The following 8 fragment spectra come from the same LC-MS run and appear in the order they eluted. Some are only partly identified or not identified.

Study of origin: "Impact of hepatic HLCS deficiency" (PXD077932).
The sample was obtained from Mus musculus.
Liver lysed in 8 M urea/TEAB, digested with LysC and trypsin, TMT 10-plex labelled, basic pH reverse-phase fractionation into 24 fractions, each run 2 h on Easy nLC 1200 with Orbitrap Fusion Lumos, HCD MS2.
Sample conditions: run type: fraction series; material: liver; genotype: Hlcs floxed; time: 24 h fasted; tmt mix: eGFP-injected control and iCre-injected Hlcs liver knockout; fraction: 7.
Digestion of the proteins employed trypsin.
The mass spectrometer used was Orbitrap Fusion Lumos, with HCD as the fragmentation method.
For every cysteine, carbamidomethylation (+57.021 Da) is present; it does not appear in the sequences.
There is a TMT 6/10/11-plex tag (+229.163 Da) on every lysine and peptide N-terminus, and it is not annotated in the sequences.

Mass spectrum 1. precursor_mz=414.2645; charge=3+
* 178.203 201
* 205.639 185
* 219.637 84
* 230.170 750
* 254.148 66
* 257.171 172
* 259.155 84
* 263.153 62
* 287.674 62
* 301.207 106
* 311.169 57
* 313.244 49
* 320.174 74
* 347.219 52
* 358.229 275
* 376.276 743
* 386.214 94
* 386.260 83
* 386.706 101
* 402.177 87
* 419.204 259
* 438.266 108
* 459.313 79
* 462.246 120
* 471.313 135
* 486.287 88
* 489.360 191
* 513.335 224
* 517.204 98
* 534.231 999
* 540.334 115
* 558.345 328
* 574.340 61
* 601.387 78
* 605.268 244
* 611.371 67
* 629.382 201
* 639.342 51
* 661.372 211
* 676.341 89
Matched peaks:
ion	m/z
y1	376.276
y2	513.335
y2 2+	257.171
b1	358.229
b2	471.313
b3	558.345
b4	629.382
b3-H2O	540.334
b4-H2O	611.371
a4	601.387
whole tag	230.170
First choice: QISAVHK
ID confidence: 90%
Modifications: only the fixed ones | Cleavages seen: 6 of 6

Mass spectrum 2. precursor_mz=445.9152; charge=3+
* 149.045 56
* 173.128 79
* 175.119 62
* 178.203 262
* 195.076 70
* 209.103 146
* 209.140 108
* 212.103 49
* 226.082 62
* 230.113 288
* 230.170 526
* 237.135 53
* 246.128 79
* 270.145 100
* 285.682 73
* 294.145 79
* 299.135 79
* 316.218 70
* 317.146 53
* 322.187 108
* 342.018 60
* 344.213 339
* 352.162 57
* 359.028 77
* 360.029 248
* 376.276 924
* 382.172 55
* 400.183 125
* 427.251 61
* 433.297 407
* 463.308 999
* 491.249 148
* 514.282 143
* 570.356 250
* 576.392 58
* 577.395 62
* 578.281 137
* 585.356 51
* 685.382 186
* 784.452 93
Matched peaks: no ion series assigned
First choice: not identified

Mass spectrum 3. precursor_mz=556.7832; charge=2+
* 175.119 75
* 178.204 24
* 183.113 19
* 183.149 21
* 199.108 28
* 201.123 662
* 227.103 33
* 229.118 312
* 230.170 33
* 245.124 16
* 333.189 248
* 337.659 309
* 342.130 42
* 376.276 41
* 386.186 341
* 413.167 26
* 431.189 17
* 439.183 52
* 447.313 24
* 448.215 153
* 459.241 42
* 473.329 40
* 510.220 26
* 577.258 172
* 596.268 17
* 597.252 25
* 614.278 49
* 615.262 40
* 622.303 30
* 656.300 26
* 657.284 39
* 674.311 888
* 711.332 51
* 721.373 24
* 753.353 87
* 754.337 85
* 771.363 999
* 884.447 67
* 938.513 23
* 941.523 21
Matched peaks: no ion series assigned
First choice: unidentified

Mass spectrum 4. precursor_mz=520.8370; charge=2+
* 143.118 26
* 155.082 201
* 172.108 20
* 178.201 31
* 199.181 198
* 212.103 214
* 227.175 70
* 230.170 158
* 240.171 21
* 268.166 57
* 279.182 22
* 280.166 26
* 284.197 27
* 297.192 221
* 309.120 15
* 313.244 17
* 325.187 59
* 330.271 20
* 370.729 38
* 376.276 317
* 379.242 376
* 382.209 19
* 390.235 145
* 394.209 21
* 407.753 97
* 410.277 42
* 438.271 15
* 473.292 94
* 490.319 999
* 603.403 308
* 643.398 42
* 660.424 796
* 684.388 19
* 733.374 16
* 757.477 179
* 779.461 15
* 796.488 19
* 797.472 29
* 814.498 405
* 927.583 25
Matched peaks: no ion series assigned
First choice: none found

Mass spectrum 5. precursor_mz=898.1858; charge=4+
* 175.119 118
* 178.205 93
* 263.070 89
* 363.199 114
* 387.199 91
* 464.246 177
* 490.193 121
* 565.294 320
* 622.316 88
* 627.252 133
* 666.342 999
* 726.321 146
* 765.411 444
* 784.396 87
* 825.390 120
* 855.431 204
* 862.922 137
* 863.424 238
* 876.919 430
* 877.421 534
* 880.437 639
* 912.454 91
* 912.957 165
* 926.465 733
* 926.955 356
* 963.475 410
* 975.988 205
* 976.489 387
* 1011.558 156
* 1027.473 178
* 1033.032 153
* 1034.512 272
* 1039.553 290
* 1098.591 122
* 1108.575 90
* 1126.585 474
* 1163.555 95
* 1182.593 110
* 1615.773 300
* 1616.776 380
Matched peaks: no ion series assigned
First choice: not identified

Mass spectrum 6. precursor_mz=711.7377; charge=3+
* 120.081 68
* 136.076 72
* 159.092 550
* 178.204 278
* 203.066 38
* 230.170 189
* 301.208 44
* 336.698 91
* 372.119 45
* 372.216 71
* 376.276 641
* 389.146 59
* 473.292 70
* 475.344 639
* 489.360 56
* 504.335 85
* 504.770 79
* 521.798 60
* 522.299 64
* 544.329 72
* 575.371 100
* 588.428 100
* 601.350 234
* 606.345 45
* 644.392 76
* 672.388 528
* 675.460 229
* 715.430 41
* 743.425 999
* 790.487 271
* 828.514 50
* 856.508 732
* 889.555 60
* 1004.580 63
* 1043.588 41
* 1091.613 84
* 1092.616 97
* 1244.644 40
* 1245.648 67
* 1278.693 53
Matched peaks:
ion	m/z
y1	376.276
y2	475.344
y3	588.428
y4	675.460
y5	790.487
y6	889.555
y7	1004.580
y8	1091.613
b1	301.208
b3	473.292
b4	544.329
b5	601.350
b6	672.388
b7	743.425
b8	856.508
b11	1244.644
a6	644.392
a7	715.430
a8	828.514
int(SD)	203.066
int(WSD)	389.146
Imm-W	159.092
whole tag	230.170
y8 isotope	1092.616
First choice: AATAGAALWSDVDSLVK
ID confidence: 55%
Alternatives: ATAAGAALWSDVDSLVK, 45%
The evidence is split between these peptides.

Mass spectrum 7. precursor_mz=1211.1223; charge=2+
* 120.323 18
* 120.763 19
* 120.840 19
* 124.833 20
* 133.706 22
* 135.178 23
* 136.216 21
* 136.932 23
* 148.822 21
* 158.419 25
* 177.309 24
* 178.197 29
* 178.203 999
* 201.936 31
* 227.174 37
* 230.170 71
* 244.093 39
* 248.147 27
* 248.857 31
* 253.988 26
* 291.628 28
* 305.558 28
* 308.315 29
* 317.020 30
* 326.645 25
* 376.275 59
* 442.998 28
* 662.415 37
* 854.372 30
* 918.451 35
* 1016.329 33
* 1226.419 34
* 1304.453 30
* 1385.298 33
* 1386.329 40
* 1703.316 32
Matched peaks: no ion series assigned
First choice: no peptide assigned

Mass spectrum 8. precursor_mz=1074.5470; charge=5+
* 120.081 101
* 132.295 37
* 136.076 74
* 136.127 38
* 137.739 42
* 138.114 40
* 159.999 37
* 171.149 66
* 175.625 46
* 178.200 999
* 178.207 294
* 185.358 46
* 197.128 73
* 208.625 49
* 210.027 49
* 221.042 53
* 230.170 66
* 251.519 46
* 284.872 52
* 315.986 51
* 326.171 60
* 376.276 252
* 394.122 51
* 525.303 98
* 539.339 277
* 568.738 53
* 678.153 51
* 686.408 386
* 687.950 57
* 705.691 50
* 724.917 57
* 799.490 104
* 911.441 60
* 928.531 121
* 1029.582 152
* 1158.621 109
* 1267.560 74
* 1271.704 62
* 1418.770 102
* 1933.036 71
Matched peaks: no ion series assigned
First choice: unassigned